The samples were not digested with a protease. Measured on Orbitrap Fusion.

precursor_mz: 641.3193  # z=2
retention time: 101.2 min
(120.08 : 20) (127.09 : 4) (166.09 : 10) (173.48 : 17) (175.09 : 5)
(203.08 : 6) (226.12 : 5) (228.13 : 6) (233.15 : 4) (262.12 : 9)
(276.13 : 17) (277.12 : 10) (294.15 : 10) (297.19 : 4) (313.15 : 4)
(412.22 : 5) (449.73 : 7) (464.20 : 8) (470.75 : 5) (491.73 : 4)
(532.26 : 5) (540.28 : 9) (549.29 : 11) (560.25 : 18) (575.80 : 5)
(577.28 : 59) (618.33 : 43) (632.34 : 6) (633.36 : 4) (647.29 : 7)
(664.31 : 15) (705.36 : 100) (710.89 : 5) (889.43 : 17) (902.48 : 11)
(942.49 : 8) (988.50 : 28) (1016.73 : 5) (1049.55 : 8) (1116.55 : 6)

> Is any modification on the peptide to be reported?
No reportable modification.

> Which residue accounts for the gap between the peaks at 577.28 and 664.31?
A residue mass of 87.03, that of serine (S), matches the observed gap of 87.03.

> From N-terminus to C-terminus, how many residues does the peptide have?
The peptide has 12 residues.

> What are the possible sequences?
AMFNISPGAVQF [very strong, 99%]

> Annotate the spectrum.
166.09: y1+; 294.15: y2+; 618.33: y6+; 705.36: y7+; 203.08: b2+; 464.20: b4+; 577.28: b5+; 664.31: b6+; 889.43: b9+; 988.50: b10+; 1116.55: b11+; 276.13: y2-H2O+; 277.12: y2-NH3+; 560.25: b5-NH3+; 647.29: b6-NH3+; 175.09: a2+; 549.29: a5+; 226.12: internal PGA; 228.13: internal NI; 262.12: internal FN; 313.15: internal SPGA; 412.22: internal NISP; 120.08: Imm-F

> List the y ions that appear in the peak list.
y1, y2, y6 and y7.

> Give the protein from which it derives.
NudC domain-containing protein 3 (NUDCD3, Q8IVD9), residues 350 to 361.